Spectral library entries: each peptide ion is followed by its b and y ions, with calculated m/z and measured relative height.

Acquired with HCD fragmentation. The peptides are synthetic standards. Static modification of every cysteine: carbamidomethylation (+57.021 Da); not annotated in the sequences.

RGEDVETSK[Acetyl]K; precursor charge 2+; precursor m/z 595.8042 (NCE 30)
147.113 : 73 "y(1)"
317.218 : 53 "y(2)"
343.172 : 5 "b(3)"
404.250 : 24 "y(3)"
458.199 : 76 "b(4)"
505.298 : 37 "y(4)"
557.268 : 8 "b(5)"
634.341 : 8 "y(5)"
686.310 : 58 "b(6)"
733.409 : 52 "y(6)"
787.358 : 28 "b(7)"
874.390 : 63 "b(8)"
1034.500 : 5 "y(9)"
1044.496 : 100 "b(9)"

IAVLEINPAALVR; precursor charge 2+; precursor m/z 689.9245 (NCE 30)
175.119 : 10 "y(1)"
185.128 : 61 "b(2)"
274.187 : 3 "y(2)"
284.197 : 55 "b(3)"
313.703 : 2 "y(6)²⁺"
387.271 : 5 "y(3)"
397.281 : 9 "b(4)"
458.309 : 3 "y(4)"
526.324 : 17 "b(5)"
529.346 : 3 "y(5)"
548.330 : 2 "y(10)²⁺"
626.398 : 70 "y(6)"
639.408 : 2 "b(6)"
740.441 : 73 "y(7)"
853.525 : 84 "y(8)"
982.568 : 100 "y(9)"
1095.652 : 81 "y(10)"
1194.720 : 16 "y(11)"
1265.758 : 6 "y(12)"

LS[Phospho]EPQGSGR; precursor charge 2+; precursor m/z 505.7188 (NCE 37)
175.119 : 5 "y(1)"
232.140 : 4 "y(2)"
281.090 : 2 "b(2)"
301.156 : 64 "y(6)²⁺"
319.172 : 4 "y(3)"
376.194 : 39 "y(4)"
504.252 : 21 "y(5)"
601.305 : 100 "y(6)"
730.348 : 4 "y(7)"

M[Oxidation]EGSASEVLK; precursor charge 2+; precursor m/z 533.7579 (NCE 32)
147.113 : 31 "y(1)"
260.197 : 25 "y(2)"
277.085 : 29 "b(2)"
334.107 : 7 "b(3)"
359.265 : 16 "y(3)"
488.308 : 7 "y(4)"
575.340 : 36 "y(5)"
646.377 : 24 "y(6)"
733.409 : 21 "y(7)"
790.430 : 100 "y(8)"
919.473 : 25 "y(9)"

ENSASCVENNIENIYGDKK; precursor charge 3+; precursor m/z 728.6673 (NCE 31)
147.113 : 13 "y(1)"
244.093 : 29 "b(2)"
275.208 : 36 "y(2)"
331.125 : 8 "b(3)"
390.235 : 4 "y(3)"
402.162 : 2 "b(4)"
447.256 : 35 "y(4)"
483.748 : 5 "y(8)²⁺"
489.194 : 1 "b(5)"
540.290 : 4 "y(9)²⁺"
597.312 : 5 "y(10)²⁺"
610.320 : 56 "y(5)"
654.333 : 15 "y(11)²⁺"
718.854 : 37 "y(12)²⁺"
723.404 : 14 "y(6)"
748.293 : 2 "b(7)"
768.389 : 36 "y(13)²⁺"
837.446 : 35 "y(7)"
848.404 : 46 "y(14)²⁺"
891.920 : 100 "y(15)²⁺"
927.439 : 22 "y(16)²⁺"
966.489 : 70 "y(8)"
970.955 : 34 "y(17)²⁺"
1027.976 : 2 "y(18)²⁺"
1079.573 : 21 "y(9)"
1193.616 : 16 "y(10)"
1307.659 : 25 "y(11)"
1436.702 : 25 "y(12)"
1535.770 : 6 "y(13)"

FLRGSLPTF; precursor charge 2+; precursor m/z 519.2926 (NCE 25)
166.086 : 29 "y(1)"
267.134 : 4 "y(2)"
364.187 : 39 "y(3)"
386.229 : 28 "b(7)²⁺"
417.261 : 2 "b(3)"
436.753 : 18 "b(8)²⁺"
477.271 : 1 "y(4)"
561.314 : 3 "b(5)"
674.398 : 100 "b(6)"
777.425 : 3 "y(7)"
872.499 : 40 "b(8)"
890.509 : 1 "y(8)"

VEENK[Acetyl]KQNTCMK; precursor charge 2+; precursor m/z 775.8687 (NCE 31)
147.113 : 36 "y(1)"
229.118 : 60 "b(2)"
278.153 : 48 "y(2)"
358.161 : 10 "b(3)"
438.184 : 43 "y(3)"
472.204 : 10 "b(4)"
539.232 : 17 "y(4)"
540.270 : 10 "y(8)²⁺"
597.292 : 46 "y(9)²⁺"
642.309 : 35 "b(5)"
653.275 : 63 "y(5)"
661.813 : 100 "y(10)²⁺"
726.334 : 69 "y(11)²⁺"
781.333 : 86 "y(6)"
898.463 : 14 "b(7)"
909.428 : 92 "y(7)"
1079.534 : 37 "y(8)"
1193.577 : 31 "y(9)"
1322.619 : 31 "y(10)"